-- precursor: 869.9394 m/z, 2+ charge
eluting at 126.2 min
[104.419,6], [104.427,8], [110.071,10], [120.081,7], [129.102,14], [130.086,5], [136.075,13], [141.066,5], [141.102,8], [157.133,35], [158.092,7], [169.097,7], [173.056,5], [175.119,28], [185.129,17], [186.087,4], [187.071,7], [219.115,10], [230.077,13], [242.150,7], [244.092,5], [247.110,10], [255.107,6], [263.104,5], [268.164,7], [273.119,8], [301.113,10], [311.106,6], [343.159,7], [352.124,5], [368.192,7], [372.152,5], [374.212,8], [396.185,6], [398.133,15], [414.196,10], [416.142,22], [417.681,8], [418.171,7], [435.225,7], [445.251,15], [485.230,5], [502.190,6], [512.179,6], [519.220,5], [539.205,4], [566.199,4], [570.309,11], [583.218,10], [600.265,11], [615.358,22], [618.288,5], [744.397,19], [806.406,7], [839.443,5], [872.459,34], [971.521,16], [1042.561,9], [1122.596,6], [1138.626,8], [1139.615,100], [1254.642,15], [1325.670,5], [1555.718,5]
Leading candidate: ALGGDADPAVQQ(deam)GLAAQR
Confidence in the match: confident
Precursor mass error: -0.2 ppm | Cleavages seen: 13 of 17 | Source protein: 5-methyltetrahydropteroyltriglutamate--homocysteine methyltransferase (metE, Q7WKM7) | Protein positions: 370-387 | Organism: Bordetella bronchiseptica
Fragment ions: internal PA-CO (141.102) | a2 (157.133) | y1-NH3 (158.092) | internal PA (169.097) | internal GD (173.056) | y1 (175.119) | b2 (185.129) | internal DA (187.071) | internal GGD (230.077) | b3 (242.150) | internal GDA (244.092) | internal PAV (268.164) | internal GGDA (301.113) | internal LGGD (343.159) | y3 (374.212) | b5-H2O (396.185) | b5 (414.196) | y4 (445.251) | b6 (485.230) | y11^2+ (570.309) | b7 (600.265) | y6 (615.358) | y7 (744.397) | y8 (872.459) | y9 (971.521) | y10 (1042.561) | y11-NH3 (1122.596) | y11 (1139.615) | y12 (1254.642) | y13 (1325.670)

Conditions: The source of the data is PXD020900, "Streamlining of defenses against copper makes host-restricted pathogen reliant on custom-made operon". The biological material was derived from Bordetella bronchiseptica. The sample: material: cells; medium: Stainer-Scholte medium. The digest was prepared with trypsin. Measured on Q Exactive.